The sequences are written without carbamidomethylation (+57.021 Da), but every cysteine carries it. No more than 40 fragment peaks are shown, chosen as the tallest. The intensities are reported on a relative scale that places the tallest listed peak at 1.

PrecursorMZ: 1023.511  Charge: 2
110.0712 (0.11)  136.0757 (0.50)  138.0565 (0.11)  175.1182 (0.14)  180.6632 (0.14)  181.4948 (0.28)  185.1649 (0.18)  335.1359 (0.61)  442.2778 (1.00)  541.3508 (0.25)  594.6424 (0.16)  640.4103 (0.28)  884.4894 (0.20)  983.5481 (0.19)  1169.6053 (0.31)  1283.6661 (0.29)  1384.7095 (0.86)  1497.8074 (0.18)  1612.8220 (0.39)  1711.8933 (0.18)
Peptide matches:
1) NGYVDITNGEVEDVVPLGR (0.99)
Modified residues: none | Monoisotopic mass: 2045.0065 Da | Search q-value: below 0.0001 | From protein: Inner membrane complex protein 18 (TGME49_295360, A0A125YNR8) | Taxon: Toxoplasma gondii | Order taken from the database: N1-Y3, G9-E10, E12-D13, P16-G18
Fragment annotation: y(1) (175.1182), y(4) (442.2778), y(5) (541.3508), y(6) (640.4103), y(8) (884.4894), y(9) (983.5481), y(11) (1169.6053), y(12) (1283.6661), y(13) (1384.7095), y(14) (1497.8074), y(15) (1612.8220), y(16) (1711.8933), b(3) (335.1359), immonium Y (136.0757)

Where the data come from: Material from Toxoplasma gondii ME49 was analysed. Digested with trypsin. The peptides were measured on Orbitrap Eclipse.